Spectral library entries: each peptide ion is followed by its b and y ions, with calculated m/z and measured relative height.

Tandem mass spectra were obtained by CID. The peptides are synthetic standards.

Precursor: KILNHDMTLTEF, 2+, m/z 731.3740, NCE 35
648.834 ... 100% (b11 2+)
1066.571 ... 27% (b9)
584.313 ... 26% (b10 2+)
1167.619 ... 14% (b10)
533.789 ... 11% (b9 2+)
953.487 ... 10% (b8)
852.440 ... 8% (b7)
721.399 ... 6% (b6)
396.177 ... 5% (y3)
606.372 ... 4% (b5)
1107.478 ... 3% (y9)
993.435 ... 3% (y8)
610.308 ... 3% (y5)
1220.562 ... 3% (y10)
509.261 ... 3% (y4)
295.129 ... 2% (y2)
1333.646 ... 2% (y11)
477.247 ... 1% (b8 2+)
355.270 ... 1% (b3)
856.376 ... 1% (y7)
1296.662 ... 1% (b11)
667.326 ... 1% (y11 2+)
741.349 ... 1% (y6)
469.313 ... 1% (b4)
497.221 ... 1% (y8 2+)
554.242 ... 1% (y9 2+)
242.186 ... 1% (b2)
361.203 ... 1% (b6 2+)

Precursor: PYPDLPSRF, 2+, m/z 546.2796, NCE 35
831.436 ... 100% (y7)
416.222 ... 43% (y7 2+)
261.123 ... 30% (b2)
506.272 ... 15% (y4)
619.356 ... 10% (y5)
497.753 ... 9% (y8 2+)
586.287 ... 5% (b5)
473.203 ... 4% (b4)
734.383 ... 3% (y6)
463.740 ... 2% (b8 2+)
994.499 ... 1% (y8)
358.176 ... 1% (b3)
409.219 ... 1% (y3)
926.473 ... 1% (b8)
310.182 ... 1% (y5 2+)
683.340 ... 1% (b6)
322.187 ... 1% (y2)
166.086 ... 1% (y1)
770.372 ... 1% (b7)

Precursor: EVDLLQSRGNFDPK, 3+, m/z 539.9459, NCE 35
581.304 ... 100% (y10 2+)
524.762 ... 97% (y9 2+)
460.733 ... 61% (y8 2+)
695.360 ... 47% (y12 2+)
244.166 ... 24% (y2)
687.836 ... 22% (b12 2+)
677.325 ... 17% (y6)
637.846 ... 13% (y11 2+)
417.217 ... 8% (y7 2+)
506.261 ... 8% (y4)
229.118 ... 3% (b2)
620.304 ... 2% (y5)
339.166 ... 2% (y6 2+)
570.313 ... 2% (b5)
698.372 ... 2% (b6)
471.256 ... 2% (b8 2+)
310.656 ... 1% (y5 2+)
499.767 ... 1% (b9 2+)
556.788 ... 1% (b10 2+)
359.193 ... 1% (y3)
736.362 ... 1% (b13 2+)
344.145 ... 1% (b3)
630.323 ... 1% (b11 2+)
785.404 ... 1% (b7)
920.458 ... 1% (y8)
941.505 ... 1% (b8)
833.426 ... 1% (y7)

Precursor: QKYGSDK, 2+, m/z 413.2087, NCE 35
285.132 ... 100% (y5 2+)
569.257 ... 68% (y5)
147.113 ... 54% (y1)
679.305 ... 50% (b6)
239.126 ... 23% (b4 2+)
340.156 ... 18% (b6 2+)
349.172 ... 17% (y3)
349.179 ... 17% (y6 2+)
697.352 ... 16% (y6)
257.161 ... 10% (b2)
564.278 ... 7% (b5)
262.140 ... 5% (y2)
420.224 ... 4% (b3)
282.642 ... 3% (b5 2+)
477.246 ... 1% (b4)

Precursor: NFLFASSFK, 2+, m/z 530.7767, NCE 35
799.435 ... 100% (y7)
686.351 ... 78% (y6)
375.203 ... 50% (b3)
522.271 ... 34% (b4)
262.119 ... 32% (b2)
539.282 ... 21% (y5)
468.245 ... 10% (y4)
381.213 ... 5% (y3)
473.755 ... 5% (y8 2+)
593.308 ... 4% (b5)
680.340 ... 2% (b6)
294.181 ... 1% (y2)
400.221 ... 1% (y7 2+)
946.503 ... 1% (y8)
914.441 ... 1% (b8)
767.372 ... 1% (b7)
270.145 ... 1% (y5 2+)
343.679 ... 1% (y6 2+)

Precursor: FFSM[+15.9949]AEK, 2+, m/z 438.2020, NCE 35
581.260 ... 100% (y5)
295.144 ... 28% (b2)
728.328 ... 11% (y6)
729.291 ... 8% (b6)
494.228 ... 2% (y4)
147.113 ... 2% (y1)
382.176 ... 2% (b3)
347.193 ... 1% (y3)
364.668 ... 1% (y6 2+)
276.155 ... 1% (y2)
600.249 ... 1% (b5)
529.212 ... 1% (b4)
291.134 ... 1% (y5 2+)

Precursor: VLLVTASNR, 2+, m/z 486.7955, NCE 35
760.431 ... 100% (y7)
548.279 ... 97% (y5)
647.347 ... 59% (y6)
425.312 ... 50% (b4)
213.160 ... 39% (b2)
326.244 ... 38% (b3)
447.231 ... 32% (y4)
376.194 ... 24% (y3)
597.397 ... 18% (b6)
526.360 ... 16% (b5)
380.719 ... 16% (y7 2+)
289.162 ... 6% (y2)
684.429 ... 3% (b7)
437.261 ... 3% (y8 2+)
324.177 ... 2% (y6 2+)
873.515 ... 2% (y8)
175.119 ... 1% (y1)
798.472 ... 1% (b8)
274.643 ... 1% (y5 2+)